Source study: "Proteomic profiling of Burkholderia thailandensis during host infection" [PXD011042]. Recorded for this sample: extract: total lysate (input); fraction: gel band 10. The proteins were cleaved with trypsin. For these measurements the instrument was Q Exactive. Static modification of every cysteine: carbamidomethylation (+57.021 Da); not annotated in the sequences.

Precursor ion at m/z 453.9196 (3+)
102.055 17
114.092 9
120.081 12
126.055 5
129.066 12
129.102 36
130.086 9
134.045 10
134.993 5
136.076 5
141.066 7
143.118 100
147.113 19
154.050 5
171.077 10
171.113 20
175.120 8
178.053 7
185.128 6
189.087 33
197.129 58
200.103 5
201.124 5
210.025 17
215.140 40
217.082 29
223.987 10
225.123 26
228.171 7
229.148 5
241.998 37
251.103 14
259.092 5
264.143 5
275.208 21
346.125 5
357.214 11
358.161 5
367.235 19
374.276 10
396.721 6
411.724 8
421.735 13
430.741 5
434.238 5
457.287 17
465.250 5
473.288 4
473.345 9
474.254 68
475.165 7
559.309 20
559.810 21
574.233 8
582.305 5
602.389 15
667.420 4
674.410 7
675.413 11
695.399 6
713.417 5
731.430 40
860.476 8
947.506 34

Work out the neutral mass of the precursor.
(m/z − 1.00728) × 3 = 1358.737 Da.

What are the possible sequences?
ELGISEEEVVKK (prob. 0.99)

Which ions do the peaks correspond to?
474.25 is y8++, 731.43 is y6, 215.14 is a2, 129.10 is y1-H2O, 947.51 is y8, 225.12 is b2-H2O, 559.81 is y10++ isotope, 275.21 is y2, 559.31 is y10++, 147.11 is y1, 102.06 is a1, 602.39 is y5, 421.74 is y7-H2O++, 357.21 is y6-H2O++, 374.28 is y3, 130.09 is y1-NH3, 473.35 is y4, 860.48 is y7, 475.17 is int SEEE, 346.13 is int SEE, 465.25 is y8-H2O++, 713.42 is y6-H2O, 358.16 is int EEV, 430.74 is y7++

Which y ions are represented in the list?
y1, y2, y3, y4, y5, y6, y7, y8 and y10.

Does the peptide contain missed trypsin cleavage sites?
1 skipped, after K11.

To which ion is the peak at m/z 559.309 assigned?
It is y10++ at m/z 559.309: the last 10 residues (GISEEEVVKK), charge 2+.